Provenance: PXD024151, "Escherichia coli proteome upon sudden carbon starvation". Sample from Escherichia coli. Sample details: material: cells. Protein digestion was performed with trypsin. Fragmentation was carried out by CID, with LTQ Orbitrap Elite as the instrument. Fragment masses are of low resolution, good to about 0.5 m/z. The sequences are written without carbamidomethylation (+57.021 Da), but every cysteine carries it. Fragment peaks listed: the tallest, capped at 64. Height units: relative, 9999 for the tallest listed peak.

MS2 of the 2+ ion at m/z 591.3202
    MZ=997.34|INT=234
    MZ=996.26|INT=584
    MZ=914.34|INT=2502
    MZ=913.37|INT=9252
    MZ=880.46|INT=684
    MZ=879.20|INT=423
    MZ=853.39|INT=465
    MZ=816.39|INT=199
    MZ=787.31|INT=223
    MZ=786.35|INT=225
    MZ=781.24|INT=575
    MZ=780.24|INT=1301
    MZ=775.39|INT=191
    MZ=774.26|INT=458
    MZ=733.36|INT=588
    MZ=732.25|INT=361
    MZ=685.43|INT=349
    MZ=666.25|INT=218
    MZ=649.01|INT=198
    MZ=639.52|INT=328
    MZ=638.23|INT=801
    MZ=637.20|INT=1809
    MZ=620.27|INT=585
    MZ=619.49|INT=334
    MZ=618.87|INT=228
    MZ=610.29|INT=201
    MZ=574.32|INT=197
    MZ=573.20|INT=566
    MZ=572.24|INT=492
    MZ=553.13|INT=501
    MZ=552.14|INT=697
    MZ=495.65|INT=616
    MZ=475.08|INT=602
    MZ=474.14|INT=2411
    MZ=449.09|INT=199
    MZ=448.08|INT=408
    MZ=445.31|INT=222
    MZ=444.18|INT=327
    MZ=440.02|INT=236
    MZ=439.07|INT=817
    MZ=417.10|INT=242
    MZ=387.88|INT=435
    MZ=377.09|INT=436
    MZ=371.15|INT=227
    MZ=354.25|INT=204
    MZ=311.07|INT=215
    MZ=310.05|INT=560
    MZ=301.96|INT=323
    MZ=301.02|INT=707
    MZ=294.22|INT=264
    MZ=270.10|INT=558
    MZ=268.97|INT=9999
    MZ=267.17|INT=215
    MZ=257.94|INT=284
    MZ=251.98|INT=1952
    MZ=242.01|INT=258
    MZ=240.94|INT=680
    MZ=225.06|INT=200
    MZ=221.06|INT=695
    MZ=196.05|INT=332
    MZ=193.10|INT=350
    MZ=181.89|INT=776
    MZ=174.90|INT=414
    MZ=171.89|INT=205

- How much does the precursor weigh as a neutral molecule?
  First m/z − 1.00728, then × 2: 1180.626 Da.

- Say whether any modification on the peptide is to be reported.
  Negative.

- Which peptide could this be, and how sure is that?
  * MHPMLNIAVR (95%)

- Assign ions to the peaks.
  b2: 268.97
y5: 572.24
b5: 610.29
y6: 685.43
y8: 913.37
y8 M+1: 914.34

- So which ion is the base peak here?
  The ion b2 accounts for m/z 268.97: the first 2 residues (MH), charge 1+.